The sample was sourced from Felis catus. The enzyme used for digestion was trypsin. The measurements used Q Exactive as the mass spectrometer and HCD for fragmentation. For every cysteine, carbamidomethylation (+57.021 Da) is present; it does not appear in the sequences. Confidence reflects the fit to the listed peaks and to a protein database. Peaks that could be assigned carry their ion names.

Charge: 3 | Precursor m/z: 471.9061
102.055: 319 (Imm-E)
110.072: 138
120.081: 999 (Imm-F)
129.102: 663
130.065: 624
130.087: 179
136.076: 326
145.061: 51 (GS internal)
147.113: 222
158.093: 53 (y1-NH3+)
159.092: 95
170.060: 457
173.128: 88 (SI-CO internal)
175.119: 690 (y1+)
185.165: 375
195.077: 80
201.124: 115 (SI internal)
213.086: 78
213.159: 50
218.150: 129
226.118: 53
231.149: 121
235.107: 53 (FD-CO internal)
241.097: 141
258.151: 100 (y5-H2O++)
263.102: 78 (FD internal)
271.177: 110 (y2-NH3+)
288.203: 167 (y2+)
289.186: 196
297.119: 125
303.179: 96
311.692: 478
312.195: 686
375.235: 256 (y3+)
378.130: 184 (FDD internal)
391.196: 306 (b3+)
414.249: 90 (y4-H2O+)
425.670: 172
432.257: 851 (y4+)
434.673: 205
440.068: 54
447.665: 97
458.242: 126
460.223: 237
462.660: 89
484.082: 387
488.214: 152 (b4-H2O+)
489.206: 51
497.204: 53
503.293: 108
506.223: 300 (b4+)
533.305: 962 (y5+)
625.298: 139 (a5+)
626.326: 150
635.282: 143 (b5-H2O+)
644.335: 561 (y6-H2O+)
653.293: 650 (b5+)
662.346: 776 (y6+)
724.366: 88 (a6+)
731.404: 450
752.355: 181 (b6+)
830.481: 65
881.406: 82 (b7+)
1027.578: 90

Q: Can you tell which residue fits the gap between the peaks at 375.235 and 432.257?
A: Between the peaks lies a gap of 57.022, matching glycine (G), for which the residue mass is 57.021.

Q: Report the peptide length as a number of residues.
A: Number of residues: 12.

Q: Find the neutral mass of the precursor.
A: Applying (m/z − 1.00728) × 3 yields 1412.696 Da.

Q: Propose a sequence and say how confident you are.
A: KFDDFVETGSIR (confidence 99%)

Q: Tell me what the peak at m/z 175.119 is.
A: Identity of m/z 175.119: y1+ - the last residue (R), charge 1+.

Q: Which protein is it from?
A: Scavenger receptor class B member 2 (SCARB2, A0ABI7YPN9), residues 391 to 402.